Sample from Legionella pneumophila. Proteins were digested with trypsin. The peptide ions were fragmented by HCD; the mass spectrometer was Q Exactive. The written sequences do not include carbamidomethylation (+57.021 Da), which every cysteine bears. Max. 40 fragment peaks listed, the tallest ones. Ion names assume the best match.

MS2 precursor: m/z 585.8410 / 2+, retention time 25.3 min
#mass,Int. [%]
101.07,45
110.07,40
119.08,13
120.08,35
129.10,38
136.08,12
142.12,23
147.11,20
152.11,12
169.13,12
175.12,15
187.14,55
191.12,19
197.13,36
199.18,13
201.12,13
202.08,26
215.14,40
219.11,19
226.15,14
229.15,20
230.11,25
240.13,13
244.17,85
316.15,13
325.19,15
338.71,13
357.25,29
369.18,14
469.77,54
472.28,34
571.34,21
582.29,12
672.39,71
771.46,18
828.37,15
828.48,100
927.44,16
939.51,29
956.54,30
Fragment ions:
mz,ion
147.11,y1
244.17,y2
357.25,y3
472.28,y4
571.34,y5
672.39,y6
771.46,y7
828.48,y8
956.54,y9
215.14,b2
129.10,y1-H2O
226.15,y2-H2O
939.51,y9-NH3
469.77,y9-H2O²⁺
197.13,b2-H2O
325.19,b3-H2O
187.14,a2
201.12,int VT
230.11,int TQ
316.15,int TVD
101.07,immonium Q
Rank 1: LTQGVTVDLPK
Posterior probability: 0.99
Runners-up: n/a
Elemental formula: C52H91N13O17
Theoretical neutral mass: 1169.6656 Da
Precursor error: +1.6 ppm
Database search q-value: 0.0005
Source protein: Tol-Pal system protein TolR (tolR, A0A128W0C9)
Protein's organism: Legionella pneumophila
Measured neutral mass: 1169.667 Da
Residues whose order the peaks leave open: L1-T2